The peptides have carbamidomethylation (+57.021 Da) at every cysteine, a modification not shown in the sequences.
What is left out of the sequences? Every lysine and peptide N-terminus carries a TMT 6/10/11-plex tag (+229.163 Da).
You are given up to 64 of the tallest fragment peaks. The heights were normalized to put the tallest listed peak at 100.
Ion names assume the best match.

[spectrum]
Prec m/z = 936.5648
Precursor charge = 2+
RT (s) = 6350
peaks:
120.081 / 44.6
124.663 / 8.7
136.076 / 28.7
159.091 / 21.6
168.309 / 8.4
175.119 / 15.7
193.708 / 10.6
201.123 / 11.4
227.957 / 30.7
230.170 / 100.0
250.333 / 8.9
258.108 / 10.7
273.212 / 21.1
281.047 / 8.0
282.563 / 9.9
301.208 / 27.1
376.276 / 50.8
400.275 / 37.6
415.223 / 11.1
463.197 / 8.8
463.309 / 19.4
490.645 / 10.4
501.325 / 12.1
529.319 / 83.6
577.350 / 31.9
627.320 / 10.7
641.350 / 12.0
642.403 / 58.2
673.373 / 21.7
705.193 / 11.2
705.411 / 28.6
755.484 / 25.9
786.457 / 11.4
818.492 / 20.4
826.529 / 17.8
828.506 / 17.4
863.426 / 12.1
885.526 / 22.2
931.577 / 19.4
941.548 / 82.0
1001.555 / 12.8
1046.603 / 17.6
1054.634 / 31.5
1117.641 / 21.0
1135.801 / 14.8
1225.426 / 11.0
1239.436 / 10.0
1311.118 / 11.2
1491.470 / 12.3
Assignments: 376.276 y1 | 463.309 y2 | 577.350 y3 | 705.411 y4 | 818.492 y5 | 931.577 y6 | 1046.603 y7 | 1117.641 y8 | 786.457 y12 2+ | 301.208 b1 | 400.275 b2 | 529.319 b3 | 642.403 b4 | 755.484 b5 | 826.529 b6 | 941.548 b7 | 1054.634 b8 | 273.212 a1 | 501.325 a3 | 230.170 whole tag
Likeliest peptide: AVEILADIIQNSK (secure)
Calculated monoisotopic mass: 1871.1134 Da | Cleavages seen: 12 of 12 | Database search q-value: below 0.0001 | Protein: Mitochondrial-processing peptidase subunit beta (UQCR-C1, Q9VFF0) | Taxon: Drosophila melanogaster | Neutral mass: 1871.115 Da | Order not shown by the fragments: none

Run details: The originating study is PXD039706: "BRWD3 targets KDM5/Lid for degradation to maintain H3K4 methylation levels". The material is from Drosophila melanogaster. Digestion protease: trypsin. Fragmentation by HCD; spectra measured on Orbitrap Fusion.